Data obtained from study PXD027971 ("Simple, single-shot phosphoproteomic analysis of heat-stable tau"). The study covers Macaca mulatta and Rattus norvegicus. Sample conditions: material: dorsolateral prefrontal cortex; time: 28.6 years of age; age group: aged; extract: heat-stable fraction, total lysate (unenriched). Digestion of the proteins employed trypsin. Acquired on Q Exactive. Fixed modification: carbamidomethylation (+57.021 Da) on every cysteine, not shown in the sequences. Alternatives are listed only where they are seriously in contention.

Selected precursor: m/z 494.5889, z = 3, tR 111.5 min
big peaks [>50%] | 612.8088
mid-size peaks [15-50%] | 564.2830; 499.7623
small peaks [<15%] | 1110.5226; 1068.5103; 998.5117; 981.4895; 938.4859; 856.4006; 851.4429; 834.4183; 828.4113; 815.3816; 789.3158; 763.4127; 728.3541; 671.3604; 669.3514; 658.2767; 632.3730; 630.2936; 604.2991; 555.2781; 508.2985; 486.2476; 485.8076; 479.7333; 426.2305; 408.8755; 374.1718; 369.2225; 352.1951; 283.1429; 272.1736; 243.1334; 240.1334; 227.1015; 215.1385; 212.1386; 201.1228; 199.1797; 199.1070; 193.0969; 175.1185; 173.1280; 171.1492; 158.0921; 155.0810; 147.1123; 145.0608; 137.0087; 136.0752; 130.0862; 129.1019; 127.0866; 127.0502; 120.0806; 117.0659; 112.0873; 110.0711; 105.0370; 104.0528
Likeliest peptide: GSLPEFYYRPPR
Match confidence: very strong, 99%
Elemental formula: C70H100N18O18 | Theoretical neutral mass: 1480.7463 Da | Precursor mass error: -1.0 ppm | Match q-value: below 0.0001 | Measured neutral mass: 1480.745 Da | Order not fixed by the main ion series: G1-S2, Y7-R9
Peak identities:
y_9^2: 612.8088
y_7^2: 499.7623
y_8^2: 564.2830
int(PE): 227.1015
y_3: 369.2225
int(PE-CO): 199.1070
b_3-H2O: 240.1334
y_9^3: 408.8755
Imm-F: 120.0806
y_1: 175.1185
Imm-Y: 136.0752
int(PEFYYR): 856.4006
y_5-NH3: 671.3604
y_7-NH3: 981.4895
y_9-NH3^2: 604.2991
y_6-NH3: 834.4183
y_10^2: 669.3514
int(PEF): 374.1718
b_2-H2O: 127.0502
y_8-NH3: 1110.5226
b_2: 145.0608
Imm-R-NH3: 112.0873
y_4-NH3: 508.2985
y_7: 998.5117
y_8-H2O^2: 555.2781
int(SL-CO): 173.1280
int(SL): 201.1228
y_3-NH3: 352.1951
y_6^2: 426.2305
y_6: 851.4429
y_1-NH3: 158.0921
y_2: 272.1736
a_2: 117.0659